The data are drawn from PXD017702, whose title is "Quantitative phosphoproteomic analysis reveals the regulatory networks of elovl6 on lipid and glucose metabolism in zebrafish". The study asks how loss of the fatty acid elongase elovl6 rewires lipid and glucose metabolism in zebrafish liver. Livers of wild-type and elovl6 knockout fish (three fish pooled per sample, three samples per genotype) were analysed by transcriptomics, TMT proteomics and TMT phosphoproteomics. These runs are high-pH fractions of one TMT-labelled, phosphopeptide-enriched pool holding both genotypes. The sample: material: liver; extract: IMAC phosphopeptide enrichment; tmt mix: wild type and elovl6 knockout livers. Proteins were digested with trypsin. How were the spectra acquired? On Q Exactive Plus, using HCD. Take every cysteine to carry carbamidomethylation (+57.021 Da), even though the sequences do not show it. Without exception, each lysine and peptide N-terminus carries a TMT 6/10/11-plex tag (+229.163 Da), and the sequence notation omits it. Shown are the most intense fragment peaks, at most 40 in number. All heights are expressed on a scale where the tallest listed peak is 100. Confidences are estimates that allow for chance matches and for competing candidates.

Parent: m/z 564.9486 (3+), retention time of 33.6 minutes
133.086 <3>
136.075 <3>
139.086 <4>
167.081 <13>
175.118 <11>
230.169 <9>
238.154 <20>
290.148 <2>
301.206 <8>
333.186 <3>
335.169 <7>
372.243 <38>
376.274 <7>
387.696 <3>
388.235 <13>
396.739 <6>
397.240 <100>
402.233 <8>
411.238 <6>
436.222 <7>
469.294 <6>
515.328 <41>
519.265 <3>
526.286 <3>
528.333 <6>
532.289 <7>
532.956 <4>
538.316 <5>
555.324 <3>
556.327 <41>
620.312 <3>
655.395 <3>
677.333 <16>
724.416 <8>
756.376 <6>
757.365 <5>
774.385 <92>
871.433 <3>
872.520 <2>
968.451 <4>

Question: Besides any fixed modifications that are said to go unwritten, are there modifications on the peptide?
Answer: Yes. The peptide carries the following: phosphorylation on S6.

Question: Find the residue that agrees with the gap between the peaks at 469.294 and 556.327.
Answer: The observed gap, 87.033, agrees with the residue mass of serine (S), 87.032.

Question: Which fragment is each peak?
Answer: y7 = 774.39 | b4 = 556.33 | b2 = 372.24 | y6 = 677.33 | y1 = 175.12 | intact tag = 230.17 | b1 = 301.21 | b6-H3PO4 = 724.42 | p-H3PO4 3+ = 532.29 | y8 2+ = 436.22 | a4 = 528.33 | y7-H2O = 756.38 | b3 = 469.29 | y7-NH3 = 757.37 | b4-H2O = 538.32 | y7 2+ = 387.70 | b5 = 655.40 | y5 = 620.31 | y3 = 333.19 | y8 = 871.43 | y4 = 519.27

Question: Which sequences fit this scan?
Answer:
1. AAPSVS(ph)PPGTWASR 0.99

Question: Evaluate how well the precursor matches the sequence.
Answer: Theoretical m/z 564.9485; mass error +0.3 ppm.

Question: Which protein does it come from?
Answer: LIM domain-containing protein 1 isoform X1 (limd1a, A0AC58HIF7), residues 162 to 175.

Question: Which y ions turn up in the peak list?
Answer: y1, y3, y4, y5, y6, y7 and y8.